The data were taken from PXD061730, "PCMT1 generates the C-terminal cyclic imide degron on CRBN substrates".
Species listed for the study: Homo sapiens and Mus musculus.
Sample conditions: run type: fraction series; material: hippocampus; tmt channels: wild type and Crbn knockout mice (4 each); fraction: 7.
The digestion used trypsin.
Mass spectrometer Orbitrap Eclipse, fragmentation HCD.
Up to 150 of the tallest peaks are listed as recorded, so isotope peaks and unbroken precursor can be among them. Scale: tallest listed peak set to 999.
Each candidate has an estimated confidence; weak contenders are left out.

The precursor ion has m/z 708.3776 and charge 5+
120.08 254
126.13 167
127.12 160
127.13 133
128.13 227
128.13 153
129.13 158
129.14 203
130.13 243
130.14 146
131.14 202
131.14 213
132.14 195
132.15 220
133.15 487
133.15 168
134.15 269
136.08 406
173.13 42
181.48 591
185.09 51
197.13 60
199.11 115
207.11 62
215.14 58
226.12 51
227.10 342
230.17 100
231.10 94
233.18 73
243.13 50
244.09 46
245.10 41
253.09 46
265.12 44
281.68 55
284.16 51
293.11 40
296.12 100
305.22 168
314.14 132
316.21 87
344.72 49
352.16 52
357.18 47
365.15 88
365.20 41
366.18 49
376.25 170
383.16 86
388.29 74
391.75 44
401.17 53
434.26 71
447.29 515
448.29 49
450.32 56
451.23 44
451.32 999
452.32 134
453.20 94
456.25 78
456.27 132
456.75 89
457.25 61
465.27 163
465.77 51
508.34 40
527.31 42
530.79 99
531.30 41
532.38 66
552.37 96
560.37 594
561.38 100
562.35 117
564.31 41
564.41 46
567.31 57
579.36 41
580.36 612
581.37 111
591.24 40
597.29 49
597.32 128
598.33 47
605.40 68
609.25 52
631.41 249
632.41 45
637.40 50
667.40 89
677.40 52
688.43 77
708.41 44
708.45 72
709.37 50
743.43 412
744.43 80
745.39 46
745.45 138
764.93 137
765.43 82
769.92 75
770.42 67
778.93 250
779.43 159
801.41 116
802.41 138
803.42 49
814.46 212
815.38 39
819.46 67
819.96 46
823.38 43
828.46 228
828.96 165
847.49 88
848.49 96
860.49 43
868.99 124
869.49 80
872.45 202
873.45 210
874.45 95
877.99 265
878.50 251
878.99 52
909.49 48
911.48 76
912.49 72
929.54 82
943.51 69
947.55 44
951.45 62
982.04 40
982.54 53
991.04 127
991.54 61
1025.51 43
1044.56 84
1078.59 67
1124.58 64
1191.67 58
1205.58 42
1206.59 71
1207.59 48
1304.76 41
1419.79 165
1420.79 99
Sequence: (+304.21)-AALAGGTTMIIDHVVPEPESSLTEAYEK(+304.21)
Confidence: very high, 99%
Calculated monoisotopic mass: 3536.8569 Da | Error: -1.5 ppm | Cleavages seen: 21 of 27 | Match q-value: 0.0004 | Measured neutral mass: 3536.852 Da | Stretches of unproven order: P16-E17, P18-L22
Peak annotations: reporter 126.13 | reporter 127.12 | reporter 127.13 | reporter 128.13 | reporter 128.13 | reporter 129.13 | reporter 129.14 | reporter 130.13 | reporter 130.14 | reporter 131.14 | reporter 131.14 | reporter 132.14 | reporter 132.15 | reporter 133.15 | reporter 133.15 | reporter 134.15 | Imm-Y 136.08 | VP internal 197.13 | PE-CO internal 199.11 | LT internal 215.14 | PE internal 227.10 | TE internal 231.10 | DH internal 253.09 | YE-CO internal 265.12 | y2-H2O++ 281.68 | YE internal 293.11 | PES-H2O internal 296.12 | intact tag 305.22 | PES internal 314.14 | DHV internal 352.16 | IDH internal 366.18 | b1 376.25 | PESS internal 401.17 | b2 447.29 | b2 M+1 448.29 | DHVV internal 451.23 | y1 451.32 | y1 M+1 452.32 | PEPE internal 453.20 | a3 532.38 | b3 560.37 | b3 M+1 561.38 | y2-H2O 562.35 | y2 580.36 | y2 M+1 581.37 | b4 631.41 | b4 M+1 632.41 | b5 688.43 | y3 743.43 | y3 M+1 744.43 | b6 745.45 | b13-H2O++ 769.92 | b13-H2O++ M+1 770.42 | b13++ 778.93 | b13++ M+1 779.43 | y4 814.46 | b14-H2O++ 819.46 | b14-H2O++ M+1 819.96 | b14++ 828.46 | b14++ M+1 828.96 | b15-H2O++ 868.99 | b15-H2O++ M+1 869.49 | b15++ 877.99 | b15++ M+1 878.50 | b15++ M+2 878.99 | b8-H2O 929.54 | y5 943.51 | b8 947.55 | b17-H2O++ 982.04 | b17-H2O++ M+1 982.54 | b17++ 991.04 | b17++ M+1 991.54 | y6 1044.56 | b9 1078.59 | b10 1191.67 | b11 1304.76 | b12 1419.79 | b12 M+1 1420.79